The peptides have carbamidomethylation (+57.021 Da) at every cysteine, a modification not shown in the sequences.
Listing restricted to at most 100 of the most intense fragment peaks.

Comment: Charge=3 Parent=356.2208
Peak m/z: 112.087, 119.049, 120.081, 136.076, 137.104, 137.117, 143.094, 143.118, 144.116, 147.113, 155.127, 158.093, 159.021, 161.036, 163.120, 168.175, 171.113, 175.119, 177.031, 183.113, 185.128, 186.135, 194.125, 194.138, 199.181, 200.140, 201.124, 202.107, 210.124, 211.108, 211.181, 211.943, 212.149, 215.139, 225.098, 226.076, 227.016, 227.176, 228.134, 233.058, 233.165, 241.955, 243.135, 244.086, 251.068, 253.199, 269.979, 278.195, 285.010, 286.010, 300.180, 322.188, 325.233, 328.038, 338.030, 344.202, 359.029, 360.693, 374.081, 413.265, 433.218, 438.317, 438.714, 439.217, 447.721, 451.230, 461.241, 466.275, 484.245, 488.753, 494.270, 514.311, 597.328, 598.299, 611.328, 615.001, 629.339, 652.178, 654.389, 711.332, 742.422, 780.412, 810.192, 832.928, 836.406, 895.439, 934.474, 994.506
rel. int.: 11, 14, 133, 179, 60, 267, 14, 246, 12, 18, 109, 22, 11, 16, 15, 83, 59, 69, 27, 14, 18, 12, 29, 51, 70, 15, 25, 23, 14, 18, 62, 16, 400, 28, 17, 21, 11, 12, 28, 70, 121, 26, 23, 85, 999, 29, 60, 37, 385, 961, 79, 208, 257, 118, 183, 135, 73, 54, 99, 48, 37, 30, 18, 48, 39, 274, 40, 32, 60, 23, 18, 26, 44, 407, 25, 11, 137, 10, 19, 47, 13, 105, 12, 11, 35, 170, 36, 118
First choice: YK(+8.01)ITDIIGK(+8.01)
Assignment confidence: 99%
Could also be: none
Chemical formula: C37[13C]12H83N7[15N]4O14; Calculated mass: 1065.6405 Da; Error: +0.1 ppm; Explained intensity: 20%; Stretches of unproven order: Y1-K2
Peak annotations:
136.076 imm Y
137.117 y1-H2O
155.127 y1
163.120 y3²⁺
194.138 y2-H2O
212.149 y2
300.180 b2
325.233 y3
413.265 b3
438.317 y4
514.311 b4
611.328 b5-H2O
629.339 b5
654.389 y6
742.422 b6

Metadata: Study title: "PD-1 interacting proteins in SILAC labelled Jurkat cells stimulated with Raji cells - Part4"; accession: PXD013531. The specimen is from Homo sapiens. Recorded for this sample: strain: Jurkat T cells with heavy-labelled Raji B cells; material: PD-1-OST affinity-purified complexes from cell lysate; extract: Strep-Tactin affinity purification. The proteins were cleaved with trypsin. Data acquired on Orbitrap Fusion Lumos. Peaks come from MaxQuant's processed lists, in which most multiply charged fragments are given as 1+.